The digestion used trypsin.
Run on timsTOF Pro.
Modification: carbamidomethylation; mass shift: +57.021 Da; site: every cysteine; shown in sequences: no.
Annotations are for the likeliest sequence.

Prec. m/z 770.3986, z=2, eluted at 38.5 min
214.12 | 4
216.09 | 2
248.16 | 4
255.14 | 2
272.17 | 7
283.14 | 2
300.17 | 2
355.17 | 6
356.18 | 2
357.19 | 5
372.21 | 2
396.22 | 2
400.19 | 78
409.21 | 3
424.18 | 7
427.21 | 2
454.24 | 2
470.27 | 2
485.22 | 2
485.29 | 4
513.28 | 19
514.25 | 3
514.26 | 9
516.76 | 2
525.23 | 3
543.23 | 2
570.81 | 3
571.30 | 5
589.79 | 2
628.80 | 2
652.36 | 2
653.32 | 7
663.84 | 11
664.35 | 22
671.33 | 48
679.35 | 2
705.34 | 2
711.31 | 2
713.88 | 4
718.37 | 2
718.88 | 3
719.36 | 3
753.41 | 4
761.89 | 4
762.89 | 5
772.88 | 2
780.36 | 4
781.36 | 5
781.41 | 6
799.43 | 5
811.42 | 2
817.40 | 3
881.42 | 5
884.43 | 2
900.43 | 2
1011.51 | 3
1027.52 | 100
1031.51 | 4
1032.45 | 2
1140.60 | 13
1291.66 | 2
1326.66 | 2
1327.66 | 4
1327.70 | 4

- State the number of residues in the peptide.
  It contains 12 residues.

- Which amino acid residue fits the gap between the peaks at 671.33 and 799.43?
  That is a gap of 128.10, so it matches lysine (K) (residue mass 128.09).

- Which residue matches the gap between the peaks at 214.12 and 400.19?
  It works out to 186.07, which fits tryptophan (W) (residue mass 186.08).

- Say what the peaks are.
  m/z 214.12: b2
m/z 248.16: y2
m/z 272.17: int(WI-CO)
m/z 300.17: int(WI)
m/z 357.19: int(PMK)
m/z 400.19: b3
m/z 424.18: int(PYY)
m/z 454.24: int(PMKP)
m/z 485.29: a4
m/z 513.28: b4
m/z 514.26: y8++
m/z 525.23: int(PYYT)
m/z 570.81: y9++
m/z 653.32: y5-H2O
m/z 663.84: y10++
m/z 671.33: y5
m/z 761.89: prec-NH3++
m/z 780.36: int(PMKPYY)
m/z 781.41: y6-H2O
m/z 799.43: y6
m/z 1027.52: y8
m/z 1140.60: y9

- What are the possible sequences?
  {"NVWIPMKPYYTK": "99%"}

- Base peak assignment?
  Peak at m/z 1027.52, assigned y8: the last 8 residues (PMKPYYTK), charge 1+.